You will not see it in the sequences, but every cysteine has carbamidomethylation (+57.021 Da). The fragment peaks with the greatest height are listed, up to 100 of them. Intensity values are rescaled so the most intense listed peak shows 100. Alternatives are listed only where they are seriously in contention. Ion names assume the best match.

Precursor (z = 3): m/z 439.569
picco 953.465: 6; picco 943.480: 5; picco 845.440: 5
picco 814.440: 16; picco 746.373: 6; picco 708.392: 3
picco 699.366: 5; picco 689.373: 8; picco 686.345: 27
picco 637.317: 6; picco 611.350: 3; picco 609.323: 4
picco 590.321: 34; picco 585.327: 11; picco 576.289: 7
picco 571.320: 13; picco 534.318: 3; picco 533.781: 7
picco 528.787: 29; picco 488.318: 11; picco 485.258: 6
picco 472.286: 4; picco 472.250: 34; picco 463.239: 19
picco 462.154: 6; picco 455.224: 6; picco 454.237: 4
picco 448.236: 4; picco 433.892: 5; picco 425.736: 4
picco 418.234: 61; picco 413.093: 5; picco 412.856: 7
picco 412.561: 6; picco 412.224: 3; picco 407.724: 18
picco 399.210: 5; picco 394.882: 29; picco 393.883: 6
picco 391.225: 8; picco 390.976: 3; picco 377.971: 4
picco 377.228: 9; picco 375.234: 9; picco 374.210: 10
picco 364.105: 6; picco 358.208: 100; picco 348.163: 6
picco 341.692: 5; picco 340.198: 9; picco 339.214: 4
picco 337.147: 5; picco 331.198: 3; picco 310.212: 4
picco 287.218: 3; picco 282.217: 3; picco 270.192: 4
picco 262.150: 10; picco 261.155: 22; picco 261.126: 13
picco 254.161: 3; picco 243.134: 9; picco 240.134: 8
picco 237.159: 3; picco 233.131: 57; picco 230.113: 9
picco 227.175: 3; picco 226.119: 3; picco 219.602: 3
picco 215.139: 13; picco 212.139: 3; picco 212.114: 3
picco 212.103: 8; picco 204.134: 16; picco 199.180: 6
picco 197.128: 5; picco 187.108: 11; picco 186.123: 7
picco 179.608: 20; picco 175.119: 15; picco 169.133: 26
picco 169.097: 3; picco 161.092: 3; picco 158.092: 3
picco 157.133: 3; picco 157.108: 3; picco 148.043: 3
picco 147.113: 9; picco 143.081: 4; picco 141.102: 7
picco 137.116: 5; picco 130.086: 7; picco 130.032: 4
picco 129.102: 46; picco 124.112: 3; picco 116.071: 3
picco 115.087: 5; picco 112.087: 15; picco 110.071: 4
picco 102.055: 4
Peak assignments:
- Imm-E, 102.06
- y1-H2O, 129.10
- y1-NH3, 130.09
- y1, 147.11
- y4^2, 179.61
- y2-H2O, 186.12
- y2-NH3, 187.11
- b2-CH4SO, 197.13
- internal-LL-CO, 199.18
- y2, 204.13
- internal-NP, 212.10
- internal-LE-CO, 215.14
- internal-LL, 227.18
- a2, 233.13
- internal-LE, 243.13
- b2, 261.13
- y3, 261.16
- b3-CH4SO, 310.21
- y4-H2O, 340.20
- y4, 358.21
- b3, 374.21
- y8-NH3^2, 399.21
- y8^2, 407.72
- precursor-CH4SO^3, 418.23
- precursor-NH3^3, 433.89
- y5-NH3, 455.22
- y9-H2O^2, 463.24
- y5, 472.25
- y10^2, 528.79
- y6, 571.32
- y11^2, 585.33
- y7, 686.35
- b6, 746.37
- y8, 814.44
- b7, 845.44
- y9, 943.48
Likeliest peptide: M(ox)LLEKDVNPGGK
Certainty: 0.99
Modified residues: oxidation on M1
Theoretical neutral mass: 1315.6806 Da
Matched intensity: 61%
Bonds covered: 11 of 11
Taxon: Homo sapiens
Observed mass: 1315.685 Da
Order taken from the database: none

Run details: The sample analysed here came from Homo sapiens. The sample: strain: HEK293T; material: cells. Peptide fragmentation: HCD.